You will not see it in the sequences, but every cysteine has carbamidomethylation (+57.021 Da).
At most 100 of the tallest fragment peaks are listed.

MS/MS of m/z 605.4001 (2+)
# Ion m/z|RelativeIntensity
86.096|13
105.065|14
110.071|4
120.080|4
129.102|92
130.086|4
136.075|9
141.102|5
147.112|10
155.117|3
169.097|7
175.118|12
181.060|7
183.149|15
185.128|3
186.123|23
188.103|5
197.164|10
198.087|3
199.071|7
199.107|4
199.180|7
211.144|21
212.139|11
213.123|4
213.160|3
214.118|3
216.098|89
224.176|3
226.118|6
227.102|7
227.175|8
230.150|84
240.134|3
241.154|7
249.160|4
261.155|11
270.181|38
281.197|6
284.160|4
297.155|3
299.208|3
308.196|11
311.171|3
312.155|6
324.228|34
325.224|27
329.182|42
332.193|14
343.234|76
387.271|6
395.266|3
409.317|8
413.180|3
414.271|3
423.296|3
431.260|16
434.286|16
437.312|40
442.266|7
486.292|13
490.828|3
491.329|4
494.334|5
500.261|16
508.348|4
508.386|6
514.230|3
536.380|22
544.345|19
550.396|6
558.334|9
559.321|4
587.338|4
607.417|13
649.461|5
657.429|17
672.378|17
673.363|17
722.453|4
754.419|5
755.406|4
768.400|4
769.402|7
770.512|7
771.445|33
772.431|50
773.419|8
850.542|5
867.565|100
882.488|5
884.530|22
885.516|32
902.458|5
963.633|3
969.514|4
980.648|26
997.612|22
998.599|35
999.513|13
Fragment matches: y1 +K 147.112; y2 +N 261.155; y3 +A 332.193; y4 +V 431.260; y5 +L 544.345; y6 +I 657.429; y7 +I 770.512; y8 +P 867.565; y8++ 434.286; y9 +L 980.648; y9++ 490.828; b2 +TK 230.150; b3 +L 343.234; y1-H2O 129.102; y1-NH3 130.086; y8-NH3 850.542; b2-H2O 212.139; b2-NH3 213.123; b3-H2O 325.224; internal-LPI 324.228; internal-LPII 437.312; internal-PIILV 536.380; internal-PIILVA 607.417; imm(L/I) 86.096; y9++ M+1 491.329
Plausible peptides:
- TKLPIILVANK - high
Modifications: none
Elemental formula: C57H104N14O14
Mass error: +0.0 ppm
Bonds covered: 9 of 10
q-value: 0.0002
Protein match: GTPase Der (der, A0A0S3ULG1)
Protein positions: 110-120
Protein's organism: Prevotella intermedia
Measured neutral mass: 1208.786 Da

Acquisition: The sample was sourced from Prevotella intermedia ATCC 25611 = DSM 20706. Experimental condition: strain: ATCC 25611; medium: brain-heart infusion and tryptic soy broth with hemin, vitamin K and cysteine; time: 24 h growth. Protease for the digest: trypsin. Measured on Orbitrap Fusion Lumos.